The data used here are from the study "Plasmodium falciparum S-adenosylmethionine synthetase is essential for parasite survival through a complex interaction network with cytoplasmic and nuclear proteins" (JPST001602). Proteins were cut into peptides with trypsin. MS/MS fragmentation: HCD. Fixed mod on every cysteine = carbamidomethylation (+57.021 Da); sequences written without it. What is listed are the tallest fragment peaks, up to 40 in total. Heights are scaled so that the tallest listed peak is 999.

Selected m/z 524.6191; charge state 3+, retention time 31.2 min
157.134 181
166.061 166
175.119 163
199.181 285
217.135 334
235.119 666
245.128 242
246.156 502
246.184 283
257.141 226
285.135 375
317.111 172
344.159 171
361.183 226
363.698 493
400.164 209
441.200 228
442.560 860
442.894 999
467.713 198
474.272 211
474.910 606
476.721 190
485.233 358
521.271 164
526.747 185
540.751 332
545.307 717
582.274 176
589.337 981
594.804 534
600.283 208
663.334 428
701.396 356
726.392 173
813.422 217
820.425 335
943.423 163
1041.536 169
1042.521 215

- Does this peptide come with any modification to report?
  No modification to report.

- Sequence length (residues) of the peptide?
  15 residues.

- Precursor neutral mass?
  It comes to 1570.835 Da, via (m/z − 1.00728) × 3.

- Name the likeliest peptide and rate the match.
  SNDIKEALGVALDAR
Estimated probability: 99%
Next best: none found

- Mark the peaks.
  545.307 → y5
246.156 → y2
701.396 → y7
361.183 → y3
474.272 → y4
317.111 → b3
344.159 → y3-NH3
175.119 → y1

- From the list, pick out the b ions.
  b3.

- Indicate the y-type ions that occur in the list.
  y1, y2, y3, y4, y5 and y7.

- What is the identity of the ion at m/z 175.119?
  The ion y1 accounts for m/z 175.119: the last residue (R), charge 1+.

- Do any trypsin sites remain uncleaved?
  1 missed, following K5.